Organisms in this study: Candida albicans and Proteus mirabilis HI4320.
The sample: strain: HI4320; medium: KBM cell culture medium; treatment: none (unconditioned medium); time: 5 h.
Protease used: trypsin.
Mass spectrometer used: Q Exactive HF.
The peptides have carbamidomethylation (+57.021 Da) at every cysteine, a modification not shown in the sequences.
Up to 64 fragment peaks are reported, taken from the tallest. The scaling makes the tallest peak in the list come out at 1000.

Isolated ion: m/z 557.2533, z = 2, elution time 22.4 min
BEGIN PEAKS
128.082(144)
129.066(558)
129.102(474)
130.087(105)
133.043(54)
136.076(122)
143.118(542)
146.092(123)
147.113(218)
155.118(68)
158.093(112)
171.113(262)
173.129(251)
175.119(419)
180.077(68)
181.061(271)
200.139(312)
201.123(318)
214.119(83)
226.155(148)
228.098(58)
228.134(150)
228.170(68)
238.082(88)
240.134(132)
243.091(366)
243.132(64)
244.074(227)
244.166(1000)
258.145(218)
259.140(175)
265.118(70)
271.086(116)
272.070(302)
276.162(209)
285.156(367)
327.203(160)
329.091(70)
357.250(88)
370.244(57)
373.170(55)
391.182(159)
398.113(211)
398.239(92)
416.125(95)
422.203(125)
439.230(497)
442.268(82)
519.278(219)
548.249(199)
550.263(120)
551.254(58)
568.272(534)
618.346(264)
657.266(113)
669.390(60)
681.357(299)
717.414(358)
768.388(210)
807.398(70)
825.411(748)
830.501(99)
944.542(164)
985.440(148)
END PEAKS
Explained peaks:
m/z 175.119: y1 +R
m/z 439.230: y3 +YT
m/z 568.272: y4 +E
m/z 681.357: y5 +L
m/z 768.388: y6 +S
m/z 825.411: y7 +G
m/z 985.440: y8 +C
m/z 158.093: y1-NH3
m/z 259.140: y2-NH3
m/z 422.203: y3-NH3
m/z 550.263: y4-H2O
m/z 807.398: y7-H2O
m/z 271.086: b2-H2O
m/z 272.070: b2-NH3
m/z 329.091: b3-NH3
m/z 416.125: b4-NH3
m/z 657.266: b6-H2O
m/z 548.249: parent-H2O^2
m/z 240.134: internal GSL-H2O
m/z 258.145: internal GSL
m/z 133.043: imm C(cam)
m/z 136.076: imm Y
Putative IDs:
- QCGSLEYTR: 99%
Formula: C45H72N14O17S
Precursor error: -0.0 ppm
Matched intensity: 36%
Bonds covered: 7 of 8
Precursor neutral mass: 1112.492 Da
Residues the ladder does not order: Y7-T8
Probably mixed in: AVNIVVKDEK (2+, m/z 557.83): y1 147.113, b2 171.113, b3 285.156, y3 391.182, b4 398.239, y4 519.278, y5 618.346, y6 717.414, y7 830.501, y8 944.542